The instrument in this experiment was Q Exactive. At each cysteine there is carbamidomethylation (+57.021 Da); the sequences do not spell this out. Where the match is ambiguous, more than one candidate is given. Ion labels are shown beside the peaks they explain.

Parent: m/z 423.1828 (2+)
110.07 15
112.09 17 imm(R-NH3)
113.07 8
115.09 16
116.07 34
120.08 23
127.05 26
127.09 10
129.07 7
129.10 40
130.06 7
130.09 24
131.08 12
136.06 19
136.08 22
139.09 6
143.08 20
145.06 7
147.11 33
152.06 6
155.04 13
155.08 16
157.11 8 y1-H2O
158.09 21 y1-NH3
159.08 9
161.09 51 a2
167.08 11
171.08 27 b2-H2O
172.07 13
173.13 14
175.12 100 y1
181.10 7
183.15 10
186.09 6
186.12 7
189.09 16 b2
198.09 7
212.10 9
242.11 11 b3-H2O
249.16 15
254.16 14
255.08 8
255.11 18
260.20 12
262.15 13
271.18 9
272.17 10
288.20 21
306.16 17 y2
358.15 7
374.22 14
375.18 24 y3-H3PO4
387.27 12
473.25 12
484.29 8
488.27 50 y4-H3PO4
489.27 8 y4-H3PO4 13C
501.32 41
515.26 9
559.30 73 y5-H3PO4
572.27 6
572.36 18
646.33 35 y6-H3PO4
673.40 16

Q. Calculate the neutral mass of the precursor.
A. Take the m/z, subtract 1.00728, multiply what remains by 2, and you get 844.351 Da.

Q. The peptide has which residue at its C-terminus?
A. Residue: arginine (R).

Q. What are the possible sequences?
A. TSALS[Phospho]MR, very high

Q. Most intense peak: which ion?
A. The ion observed at m/z 175.12 is y1. It represents the last residue (R), charge 1+.